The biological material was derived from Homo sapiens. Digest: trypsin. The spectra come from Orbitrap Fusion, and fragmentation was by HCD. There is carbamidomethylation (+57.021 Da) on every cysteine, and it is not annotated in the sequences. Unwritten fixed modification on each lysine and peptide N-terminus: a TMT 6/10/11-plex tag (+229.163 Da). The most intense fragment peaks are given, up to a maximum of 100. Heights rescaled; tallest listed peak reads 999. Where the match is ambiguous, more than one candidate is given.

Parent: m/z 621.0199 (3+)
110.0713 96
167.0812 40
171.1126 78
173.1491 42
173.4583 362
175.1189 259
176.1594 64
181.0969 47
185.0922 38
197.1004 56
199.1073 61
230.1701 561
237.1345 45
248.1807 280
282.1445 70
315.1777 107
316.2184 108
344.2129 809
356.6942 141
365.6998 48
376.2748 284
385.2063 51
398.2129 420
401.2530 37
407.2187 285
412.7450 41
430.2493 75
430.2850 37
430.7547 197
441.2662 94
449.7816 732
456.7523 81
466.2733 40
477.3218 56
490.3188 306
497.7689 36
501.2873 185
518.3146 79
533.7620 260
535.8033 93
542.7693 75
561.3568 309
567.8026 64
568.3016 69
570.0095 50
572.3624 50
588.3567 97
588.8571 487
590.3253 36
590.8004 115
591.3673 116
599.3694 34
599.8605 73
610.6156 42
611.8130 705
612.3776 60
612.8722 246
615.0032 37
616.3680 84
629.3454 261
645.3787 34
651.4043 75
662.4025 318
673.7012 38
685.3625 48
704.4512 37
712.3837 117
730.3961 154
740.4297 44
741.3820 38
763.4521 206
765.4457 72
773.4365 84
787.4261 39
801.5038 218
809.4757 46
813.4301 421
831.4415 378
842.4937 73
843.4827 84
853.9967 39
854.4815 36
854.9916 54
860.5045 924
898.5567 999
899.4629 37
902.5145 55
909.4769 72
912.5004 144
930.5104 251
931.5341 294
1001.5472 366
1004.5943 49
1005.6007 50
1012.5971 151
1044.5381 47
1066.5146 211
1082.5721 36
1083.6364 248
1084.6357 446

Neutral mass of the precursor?
The neutral mass is 1860.038 Da, from (m/z − 1.00728) × 3.

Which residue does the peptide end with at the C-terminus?
Lysine, symbol K.

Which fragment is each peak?
230.1701 -> cleaved tag, 376.2748 -> y1, 430.2493 -> b2, 430.7547 -> y6^2, 466.2733 -> y7^2, 490.3188 -> y2, 501.2873 -> b3, 561.3568 -> y3, 629.3454 -> b4, 645.3787 -> y4-NH3, 662.4025 -> y4, 712.3837 -> b5-H2O, 730.3961 -> b5, 763.4521 -> y5, 813.4301 -> b6-H2O, 831.4415 -> b6, 842.4937 -> y6-H2O, 843.4827 -> y6-NH3, 860.5045 -> y6, 902.5145 -> a7, 912.5004 -> b7-H2O, 930.5104 -> b7, 931.5341 -> y7, 1001.5472 -> b8, 1012.5971 -> y8-H2O

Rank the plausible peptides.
{"EAAQTTVAPTTANK": 0.99}
Looks chimeric with: NPPINTK, 2+, precursor 621.39. Ions: 441.2662 -> b2, 477.3218 -> y2, 591.3673 -> y3, 651.4043 -> b4, 704.4512 -> y4, 765.4457 -> b5, 801.5038 -> y5, 898.5567 -> y6